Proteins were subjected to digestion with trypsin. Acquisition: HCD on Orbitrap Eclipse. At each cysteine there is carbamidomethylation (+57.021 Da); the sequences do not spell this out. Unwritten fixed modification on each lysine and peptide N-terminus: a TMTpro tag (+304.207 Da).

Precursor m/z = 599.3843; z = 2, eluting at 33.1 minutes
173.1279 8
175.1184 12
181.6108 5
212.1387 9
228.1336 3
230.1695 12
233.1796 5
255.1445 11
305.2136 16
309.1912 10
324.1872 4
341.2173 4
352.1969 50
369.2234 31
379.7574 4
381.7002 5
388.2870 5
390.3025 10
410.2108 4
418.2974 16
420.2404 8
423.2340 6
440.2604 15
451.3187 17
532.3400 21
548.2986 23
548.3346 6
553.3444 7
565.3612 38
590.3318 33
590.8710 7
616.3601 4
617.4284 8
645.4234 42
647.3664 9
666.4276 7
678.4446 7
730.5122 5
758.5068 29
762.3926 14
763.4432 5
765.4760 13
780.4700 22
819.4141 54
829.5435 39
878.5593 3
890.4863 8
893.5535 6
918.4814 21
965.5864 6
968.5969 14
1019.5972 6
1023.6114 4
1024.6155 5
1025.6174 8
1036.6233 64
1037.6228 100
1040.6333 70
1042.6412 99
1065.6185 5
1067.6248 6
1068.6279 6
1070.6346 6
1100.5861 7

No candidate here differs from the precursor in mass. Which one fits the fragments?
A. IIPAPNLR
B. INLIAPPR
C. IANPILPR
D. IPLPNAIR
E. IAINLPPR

B = INLIAPPR. How many b and y ions match? 3 for A, 11 for B, 3 for C, 3 for D and 5 for E.

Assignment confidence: near certain, 99%
Labelled peaks:
y1	175.1184
y3	369.2234
y4	440.2604
y5	553.3444
y6	666.4276
y7	780.4700
b1	418.2974
b2	532.3400
b3	645.4234
b4	758.5068
b5	829.5435
y2-NH3	255.1445
y3-NH3	352.1969
y4-NH3	423.2340
y7-NH3	763.4432
a1	390.3025
a3	617.4284
a4	730.5122
prec-NH3++	590.8710
internal NLI	341.2173
cleaved tag	305.2136